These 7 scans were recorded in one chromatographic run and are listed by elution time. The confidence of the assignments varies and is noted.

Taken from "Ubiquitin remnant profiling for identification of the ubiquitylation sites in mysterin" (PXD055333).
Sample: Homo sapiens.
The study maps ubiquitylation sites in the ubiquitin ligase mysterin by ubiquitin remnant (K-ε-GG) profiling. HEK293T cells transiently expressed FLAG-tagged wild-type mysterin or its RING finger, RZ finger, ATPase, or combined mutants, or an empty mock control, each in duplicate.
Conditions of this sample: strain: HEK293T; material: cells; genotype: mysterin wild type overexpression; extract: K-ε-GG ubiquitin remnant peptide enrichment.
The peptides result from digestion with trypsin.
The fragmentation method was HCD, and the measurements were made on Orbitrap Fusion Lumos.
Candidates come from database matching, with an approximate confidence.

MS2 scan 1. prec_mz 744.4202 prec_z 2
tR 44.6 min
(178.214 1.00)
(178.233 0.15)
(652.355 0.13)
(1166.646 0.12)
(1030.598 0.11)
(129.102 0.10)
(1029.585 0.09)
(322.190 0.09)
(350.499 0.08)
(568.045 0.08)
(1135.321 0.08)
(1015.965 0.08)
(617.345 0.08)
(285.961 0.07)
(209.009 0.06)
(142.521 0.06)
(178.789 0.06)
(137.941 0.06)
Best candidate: ALHHGIDLEK(+114.04)IK (confidence 85%) / none of these (confidence 15%)
Theoretical neutral mass: 1486.8256 Da
Species: Homo sapiens
Peak annotations:
1029.585  y8
1166.646  y9
652.355  y10++
322.190  b3
129.102  y1-H2O

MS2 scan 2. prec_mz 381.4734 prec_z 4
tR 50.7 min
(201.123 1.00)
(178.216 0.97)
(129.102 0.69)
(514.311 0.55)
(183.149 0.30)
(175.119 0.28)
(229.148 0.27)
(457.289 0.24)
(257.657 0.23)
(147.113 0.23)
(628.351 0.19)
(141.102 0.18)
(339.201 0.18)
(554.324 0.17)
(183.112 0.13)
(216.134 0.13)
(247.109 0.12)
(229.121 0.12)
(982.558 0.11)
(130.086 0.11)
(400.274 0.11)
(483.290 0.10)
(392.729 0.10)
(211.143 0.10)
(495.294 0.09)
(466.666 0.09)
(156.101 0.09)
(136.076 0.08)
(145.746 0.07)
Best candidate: DLSKPIGALNPK(+114.04)R (confidence 85%) / none of these (confidence 15%)
Theoretical neutral mass: 1521.8627 Da
Peak annotations:
175.119  y1
514.311  y3
257.657  y3++
628.351  y4
229.121  b2
201.123  a2
339.201  int. PIGA

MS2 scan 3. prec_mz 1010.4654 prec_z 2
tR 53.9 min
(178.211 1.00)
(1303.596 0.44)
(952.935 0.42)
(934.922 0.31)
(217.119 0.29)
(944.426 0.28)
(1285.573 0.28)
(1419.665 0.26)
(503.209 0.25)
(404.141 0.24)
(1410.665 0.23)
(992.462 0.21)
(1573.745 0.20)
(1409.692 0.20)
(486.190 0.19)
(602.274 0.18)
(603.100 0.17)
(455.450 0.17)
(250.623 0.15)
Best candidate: VSSDNVADLHEK(+114.04)YSGSTP (confidence 90%)
Theoretical neutral mass: 2018.9181 Da
Species: Homo sapiens
Peak annotations:
217.119  y2
503.209  b5
602.274  b6
1409.692  b12
952.935  b17++
486.190  b5-NH3
944.426  b17-NH3++
404.141  int. SSDN

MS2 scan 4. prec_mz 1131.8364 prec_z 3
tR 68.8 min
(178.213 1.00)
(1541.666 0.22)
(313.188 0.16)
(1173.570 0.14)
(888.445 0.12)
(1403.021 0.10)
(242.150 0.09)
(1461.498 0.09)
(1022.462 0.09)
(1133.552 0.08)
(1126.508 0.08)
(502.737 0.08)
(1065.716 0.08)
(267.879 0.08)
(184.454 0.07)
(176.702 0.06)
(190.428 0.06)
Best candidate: QLAPGMVQQMQSVC(+57.02)SDC(+57.02)NGEGEVINEK(+114.04)DR (confidence 60%) / none of these (confidence 40%)
Peak annotations:
888.445  y6
1173.570  y9
242.150  b2
313.188  b3
1541.666  b14-NH3

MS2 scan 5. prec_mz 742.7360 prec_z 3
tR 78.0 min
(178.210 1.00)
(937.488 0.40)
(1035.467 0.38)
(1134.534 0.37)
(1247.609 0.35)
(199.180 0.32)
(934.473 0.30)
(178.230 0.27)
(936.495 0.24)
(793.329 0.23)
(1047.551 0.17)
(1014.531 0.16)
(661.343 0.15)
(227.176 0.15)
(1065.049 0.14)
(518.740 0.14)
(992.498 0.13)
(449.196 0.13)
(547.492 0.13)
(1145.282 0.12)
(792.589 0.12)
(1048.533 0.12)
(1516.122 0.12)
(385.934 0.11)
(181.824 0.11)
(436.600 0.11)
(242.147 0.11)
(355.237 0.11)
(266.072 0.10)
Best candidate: LLQPVVDTILVK(+114.04)C(+57.02)ADANSR (confidence 90%)
Theoretical neutral mass: 2225.1838 Da
Species: Homo sapiens
Peak annotations:
793.329  y7
1035.467  y8
1134.534  y9
1247.609  y10
936.495  y16++
227.176  b2
355.237  b3
199.180  a2

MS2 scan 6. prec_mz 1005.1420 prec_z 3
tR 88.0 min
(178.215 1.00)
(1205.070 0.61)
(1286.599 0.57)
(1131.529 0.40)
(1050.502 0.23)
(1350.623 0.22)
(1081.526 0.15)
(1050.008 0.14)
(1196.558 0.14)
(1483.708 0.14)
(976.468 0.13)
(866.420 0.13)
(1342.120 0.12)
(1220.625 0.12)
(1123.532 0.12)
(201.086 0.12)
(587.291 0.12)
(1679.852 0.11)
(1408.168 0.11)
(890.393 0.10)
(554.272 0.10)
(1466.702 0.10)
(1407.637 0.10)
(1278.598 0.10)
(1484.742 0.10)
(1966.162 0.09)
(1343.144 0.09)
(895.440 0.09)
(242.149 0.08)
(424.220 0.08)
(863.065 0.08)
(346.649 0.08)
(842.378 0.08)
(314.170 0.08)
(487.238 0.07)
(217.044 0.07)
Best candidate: EALQYFYFLRDEK(+114.04)DSQGENMFLR (confidence 90%)
Theoretical neutral mass: 3012.4076 Da
Species: Homo sapiens
Peak annotations:
866.420  y7
1081.526  y9
1196.558  y10
976.468  y15++
1050.008  y16++
1131.529  y17++
1205.070  y18++
1286.599  y19++
1350.623  y20++
201.086  b2
314.170  b3
1342.120  y20-NH3++
424.220  b4-H2O
587.291  b5-H2O
242.149  int. LQ
1050.502  y16++ M+1

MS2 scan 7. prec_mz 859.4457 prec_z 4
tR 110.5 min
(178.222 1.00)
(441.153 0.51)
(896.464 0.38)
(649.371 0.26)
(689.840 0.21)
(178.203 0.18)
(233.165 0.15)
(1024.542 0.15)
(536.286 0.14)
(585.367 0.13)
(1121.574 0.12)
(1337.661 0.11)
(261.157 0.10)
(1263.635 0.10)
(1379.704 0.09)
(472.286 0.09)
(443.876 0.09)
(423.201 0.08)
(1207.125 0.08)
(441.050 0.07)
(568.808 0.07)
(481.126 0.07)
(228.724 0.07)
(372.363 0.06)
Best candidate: FLAQLHGEPQQELLQC(+57.02)YLK(+114.04)DFILLTM(+15.99)R (confidence 90%)
Theoretical neutral mass: 3433.7527 Da
Species: Homo sapiens
Peak annotations:
423.201  y3
536.286  y4
649.371  y5
1024.542  y8
261.157  b2
896.464  b8
1121.574  b10
689.840  b12++
1263.635  b20++
472.286  y4-CH4SO
585.367  y5-CH4SO
233.165  a2